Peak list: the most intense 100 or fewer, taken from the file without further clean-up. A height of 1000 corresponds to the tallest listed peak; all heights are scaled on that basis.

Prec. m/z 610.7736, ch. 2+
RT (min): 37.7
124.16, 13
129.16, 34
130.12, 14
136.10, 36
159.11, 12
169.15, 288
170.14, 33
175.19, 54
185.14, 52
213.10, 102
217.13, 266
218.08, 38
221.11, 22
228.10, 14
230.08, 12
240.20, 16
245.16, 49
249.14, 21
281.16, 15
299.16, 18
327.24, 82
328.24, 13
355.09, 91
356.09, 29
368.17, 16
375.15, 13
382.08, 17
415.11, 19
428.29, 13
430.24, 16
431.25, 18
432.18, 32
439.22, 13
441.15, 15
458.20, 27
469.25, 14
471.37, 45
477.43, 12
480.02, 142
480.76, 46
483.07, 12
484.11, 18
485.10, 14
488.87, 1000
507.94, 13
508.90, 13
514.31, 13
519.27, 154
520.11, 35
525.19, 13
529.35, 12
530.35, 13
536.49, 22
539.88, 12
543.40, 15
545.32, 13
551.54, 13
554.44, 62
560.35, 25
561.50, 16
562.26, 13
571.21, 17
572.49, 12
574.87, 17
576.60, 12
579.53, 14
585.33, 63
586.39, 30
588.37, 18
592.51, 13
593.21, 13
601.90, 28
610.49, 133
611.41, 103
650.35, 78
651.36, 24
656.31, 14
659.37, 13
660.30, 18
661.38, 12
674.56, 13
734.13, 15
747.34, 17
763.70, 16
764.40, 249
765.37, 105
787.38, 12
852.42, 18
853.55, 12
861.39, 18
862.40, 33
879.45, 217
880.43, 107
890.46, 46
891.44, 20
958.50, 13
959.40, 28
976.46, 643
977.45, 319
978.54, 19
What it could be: {"LMPDNMSQER": 0.99}
Modifications: none | Molecular formula: C48H81N15O18S2 | Bond coverage: 7 of 9 | Order taken from the database: L1-M2, Q8-E9
Ions assigned:
mz,ion
488.87,y8 2+
976.46,y8
977.45,y8 isotope
217.13,a2
764.40,y6
879.45,y7
519.27,y4
480.02,y8-H2O 2+
880.43,y7 isotope
765.37,y6 isotope
650.35,y5
175.19,y1
245.16,b2
520.11,y4 isotope
862.40,y7-NH3
432.18,y3
959.40,y8-NH3
601.90,precursor-H2O 2+
651.36,y5 isotope

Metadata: The proteins underwent trypsin digestion. Tandem mass spectra were obtained on Orbitrap Fusion by means of HCD fragmentation. The fragment scans are low resolution (about ±0.5 m/z).